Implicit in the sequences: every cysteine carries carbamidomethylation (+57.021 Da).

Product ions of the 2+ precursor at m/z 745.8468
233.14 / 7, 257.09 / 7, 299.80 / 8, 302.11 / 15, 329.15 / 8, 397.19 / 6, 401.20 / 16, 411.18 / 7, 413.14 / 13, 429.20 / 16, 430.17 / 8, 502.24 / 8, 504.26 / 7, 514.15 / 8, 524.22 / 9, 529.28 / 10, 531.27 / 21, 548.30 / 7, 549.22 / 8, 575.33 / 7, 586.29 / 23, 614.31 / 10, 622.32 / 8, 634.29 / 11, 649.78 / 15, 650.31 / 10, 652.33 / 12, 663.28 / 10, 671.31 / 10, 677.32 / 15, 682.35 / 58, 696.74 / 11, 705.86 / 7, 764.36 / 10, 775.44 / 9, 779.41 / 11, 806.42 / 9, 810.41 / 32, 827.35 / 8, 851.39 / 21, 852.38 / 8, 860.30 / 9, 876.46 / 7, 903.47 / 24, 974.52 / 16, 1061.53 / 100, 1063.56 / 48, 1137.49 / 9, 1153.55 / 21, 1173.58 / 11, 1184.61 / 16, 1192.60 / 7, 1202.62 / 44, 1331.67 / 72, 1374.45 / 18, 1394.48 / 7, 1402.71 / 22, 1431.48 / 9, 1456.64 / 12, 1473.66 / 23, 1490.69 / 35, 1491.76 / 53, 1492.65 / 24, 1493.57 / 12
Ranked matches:
  WDQPISSTQESGR (prob. 90%)
Molecular formula: C62H95N19O24 | Theoretical neutral mass: 1489.6797 Da | Mass error: -0.5 ppm | Matched intensity: 24% | Source protein: Uncharacterized protein C6orf47 (C6orf47, O95873) | Protein positions: 93-105 | Protein's organism: Homo sapiens | Stretches of unproven order: W1-D2, P4-I5, T8-R13
Assigned peaks:
- b2, 302.11
- b3-NH3, 413.14
- b3, 430.17
- y10++, 531.27
- y11-H2O++, 586.29
- y6, 677.32
- y7, 764.36
- y8, 851.39
- y10, 1061.53
- p, 1490.69

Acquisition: Biological source: Homo sapiens. Enzyme used for proteolysis: trypsin. Note that the instrument was timsTOF Pro. Processing: isotope clusters collapsed and converted to charge 1; other peaks left as measured.